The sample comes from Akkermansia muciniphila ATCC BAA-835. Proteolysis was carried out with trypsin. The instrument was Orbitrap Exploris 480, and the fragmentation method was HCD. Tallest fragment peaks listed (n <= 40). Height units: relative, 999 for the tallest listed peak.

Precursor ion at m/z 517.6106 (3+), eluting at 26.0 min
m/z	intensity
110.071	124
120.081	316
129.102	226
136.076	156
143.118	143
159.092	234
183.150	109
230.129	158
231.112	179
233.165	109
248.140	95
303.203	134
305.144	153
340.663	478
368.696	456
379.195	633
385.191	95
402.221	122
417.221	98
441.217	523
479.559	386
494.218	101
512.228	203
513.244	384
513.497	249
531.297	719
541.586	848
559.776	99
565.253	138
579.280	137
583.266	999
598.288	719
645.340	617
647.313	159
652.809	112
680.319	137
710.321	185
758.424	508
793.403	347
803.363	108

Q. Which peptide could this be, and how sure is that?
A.
* AMHTAAPILNPMGVK (99%)

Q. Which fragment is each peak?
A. 110.071 (H immonium); 129.102 (y1-18); 303.203 (y3); 340.663 (b7(2+)); 385.191 (internal-PMGV); 417.221 (y4-17); 494.218 (b5-18); 512.228 (b5); 531.297 (y5); 565.253 (b6-18); 583.266 (b6); 645.340 (y6); 680.319 (b7); 758.424 (y7); 793.403 (b8)

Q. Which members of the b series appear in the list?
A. b5, b6, b7 and b8.

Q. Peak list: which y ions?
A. y3, y5, y6 and y7.

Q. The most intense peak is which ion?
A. m/z 583.266, ion b6, the first 6 residues (AMHTAA), charge 1+.